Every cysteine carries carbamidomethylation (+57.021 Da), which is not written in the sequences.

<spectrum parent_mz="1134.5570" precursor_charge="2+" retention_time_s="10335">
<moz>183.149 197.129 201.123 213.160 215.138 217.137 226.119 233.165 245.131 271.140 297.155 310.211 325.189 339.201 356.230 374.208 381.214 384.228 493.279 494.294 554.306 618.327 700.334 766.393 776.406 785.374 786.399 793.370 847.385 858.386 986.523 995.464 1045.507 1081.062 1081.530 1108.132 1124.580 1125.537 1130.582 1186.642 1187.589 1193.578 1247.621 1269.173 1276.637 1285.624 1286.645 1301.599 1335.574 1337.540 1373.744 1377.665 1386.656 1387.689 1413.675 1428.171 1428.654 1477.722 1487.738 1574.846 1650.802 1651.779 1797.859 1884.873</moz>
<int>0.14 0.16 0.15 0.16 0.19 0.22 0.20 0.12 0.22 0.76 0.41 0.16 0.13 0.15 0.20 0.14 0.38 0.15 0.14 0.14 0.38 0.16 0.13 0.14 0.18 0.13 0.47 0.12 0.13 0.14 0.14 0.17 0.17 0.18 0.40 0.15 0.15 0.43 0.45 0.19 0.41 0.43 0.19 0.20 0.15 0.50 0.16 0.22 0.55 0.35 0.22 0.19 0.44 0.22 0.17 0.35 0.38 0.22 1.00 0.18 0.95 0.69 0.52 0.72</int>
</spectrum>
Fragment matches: 381.214 -> y3, 494.294 -> y4, 786.399 -> y6, 1285.624 -> y10, 1386.656 -> y11, 1487.738 -> y12, 1650.802 -> y13, 1797.859 -> y14, 1884.873 -> y15, 271.140 -> b3, 384.228 -> b4, 618.327 -> b6, 356.230 -> a4, 1125.537 -> precursor-H2O^2
Candidates:
* VGNLSFYTTEEQIYELFSK (confidence 99%)
Mods: none | Monoisotopic mass: 2267.0998 Da | Precursor mass error: -0.1 ppm | Backbone bonds with an ion: 10 of 18 | Source protein: Nuclear cap-binding protein subunit 2 (NCBP2, P52298) | Position in protein: 44-62 | Residues whose order the peaks leave open: V1-N3, E10-I13, Y14-E15, F17-K19

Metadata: The sample originates from Homo sapiens. The sample: run type: fraction series; material: cell lysate tryptic digest; method: 2D SCX-RP UHPLC-MS/MS, long gradients; fraction: SCX 100 mM salt step. Fragmentation by HCD.